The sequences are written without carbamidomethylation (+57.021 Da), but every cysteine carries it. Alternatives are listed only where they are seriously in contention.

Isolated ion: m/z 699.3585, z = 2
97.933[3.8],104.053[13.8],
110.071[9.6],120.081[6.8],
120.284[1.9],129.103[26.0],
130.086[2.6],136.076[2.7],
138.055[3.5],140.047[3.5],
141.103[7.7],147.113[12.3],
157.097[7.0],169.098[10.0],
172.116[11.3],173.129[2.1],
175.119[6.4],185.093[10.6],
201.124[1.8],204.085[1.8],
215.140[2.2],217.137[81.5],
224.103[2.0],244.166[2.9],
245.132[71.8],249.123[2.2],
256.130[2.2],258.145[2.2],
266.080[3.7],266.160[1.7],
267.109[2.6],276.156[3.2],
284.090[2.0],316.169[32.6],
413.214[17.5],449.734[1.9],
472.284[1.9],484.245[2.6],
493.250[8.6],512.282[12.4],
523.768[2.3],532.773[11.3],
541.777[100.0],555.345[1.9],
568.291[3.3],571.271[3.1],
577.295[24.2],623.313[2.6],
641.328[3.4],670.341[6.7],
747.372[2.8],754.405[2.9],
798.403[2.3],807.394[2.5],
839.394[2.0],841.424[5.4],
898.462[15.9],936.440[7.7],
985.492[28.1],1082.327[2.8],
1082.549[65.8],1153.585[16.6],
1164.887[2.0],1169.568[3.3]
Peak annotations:
- 147.11: y1 +K
- 276.16: y2 +E
- 512.28: y4 +VH
- 641.33: y5 +E
- 754.41: y6 +L
- 898.46: y8 +GS
- 449.73: y8++
- 493.25: y9++ +S
- 1082.55: y10 +P
- 541.78: y10++
- 1153.59: y11 +A
- 577.30: y11++
- 245.13: b2 +ML
- 316.17: b3 +A
- 985.49: b10
- 129.10: y1-H2O
- 130.09: y1-NH3
- 258.15: y2-H2O
- 623.31: y5-H2O
- 484.25: y9-H2O++
- 532.77: y10-H2O++
- 568.29: y11-H2O++
- 217.14: a2
- 141.10: internal-AP-CO
- 157.10: internal-PS-CO
- 169.10: internal-AP
- 173.13: internal-SL-CO
- 185.09: internal-PS
- 201.12: internal-SL
- 256.13: internal-APS
- 267.11: internal-HE
- 571.27: internal-PSGSLE
- 104.05: imm M
- 110.07: imm H
Possible peptides:
#1 MLAPSGSLEVHEK - 0.99
Elemental formula: C60H100N16O20S
Matched intensity: 83%
Bond coverage: 10 of 12
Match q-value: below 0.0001
Protein's organism: Nematostella vectensis
Precursor neutral mass: 1396.702 Da

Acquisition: The sample was sourced from Nematostella vectensis. enzyme=trypsin. Measured on Q Exactive (HCD).